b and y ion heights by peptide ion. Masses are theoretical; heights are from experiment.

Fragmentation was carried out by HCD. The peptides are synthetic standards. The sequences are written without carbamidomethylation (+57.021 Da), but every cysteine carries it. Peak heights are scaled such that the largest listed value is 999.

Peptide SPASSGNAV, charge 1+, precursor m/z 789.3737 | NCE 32
256.129, 999 b3
343.161, 831 b4
672.295, 677 b8
185.092, 553 b2
601.258, 524 b7
430.193, 370 b5
447.220, 204 y5
702.342, 196 y8
487.215, 193 b6
534.252, 160 y6
303.166, 117 y3
189.123, 110 y2

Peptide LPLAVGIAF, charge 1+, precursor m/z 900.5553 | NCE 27
551.355, 999 b6
664.439, 843 b7
494.334, 628 b5
395.265, 553 b4
735.476, 501 b8
506.297, 129 y5
211.144, 115 b2
324.228, 113 b3
787.471, 92 y8
577.334, 76 y6
237.123, 56 y2
407.229, 21 y4

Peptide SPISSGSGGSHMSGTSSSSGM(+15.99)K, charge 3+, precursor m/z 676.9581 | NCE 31
866.349, 999 y19(2+)
185.092, 453 b2
822.833, 351 y18(2+)
922.891, 282 y20(2+)
857.367, 227 y9
298.176, 186 b3
779.317, 185 y17(2+)
944.399, 177 y10
147.113, 116 y1
477.717, 92 b11(2+)
707.290, 74 y15(2+)
385.208, 68 b4
525.234, 59 y5
750.806, 53 y16(2+)

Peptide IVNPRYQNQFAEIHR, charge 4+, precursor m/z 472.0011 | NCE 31
625.342, 999 y5
554.305, 560 y4
772.410, 462 y6
779.897, 419 y12(2+)
425.262, 354 y3
213.160, 342 b2
175.119, 317 y1
312.178, 230 y2
313.174, 125 y5(2+)
558.282, 90 y13(3+)
386.709, 90 y6(2+)
836.919, 74 y13(2+)
327.203, 67 b3
520.267, 61 y12(3+)
213.135, 61 y3(2+)
900.469, 45 y7
557.294, 37 b9(2+)
731.371, 36 y11(2+)
156.593, 33 y2(2+)
591.304, 29 y14(3+)
1014.512, 26 y8
436.243, 26 b7(2+)
277.656, 23 y4(2+)
653.320, 12 y10(2+)
871.478, 11 b7
571.789, 10 y9(2+)

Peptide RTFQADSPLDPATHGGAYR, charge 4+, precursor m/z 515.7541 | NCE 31
465.233, 999 y9(2+)
627.815, 450 y12(2+)
523.262, 418 y5
533.283, 400 b4
522.747, 378 y10(2+)
418.879, 368 y12(3+)
719.347, 356 b6
929.459, 242 y9
806.379, 208 b7
579.289, 203 y11(2+)
405.224, 201 b3
604.320, 193 b5
466.241, 171 y4
660.321, 144 y6
267.145, 143 b4(2+)
671.331, 136 y13(2+)
330.664, 102 y6(2+)
381.188, 97 y7(2+)
761.369, 94 y7
403.693, 71 b7(2+)
175.119, 65 y1
416.707, 64 y8(2+)
1044.486, 59 y10
447.890, 55 y13(3+)
832.406, 48 y8
258.156, 47 b2
302.664, 40 b5(2+)
310.491, 37 y9(3+)
409.219, 33 y3
728.844, 28 y14(2+)
360.177, 26 b6(2+)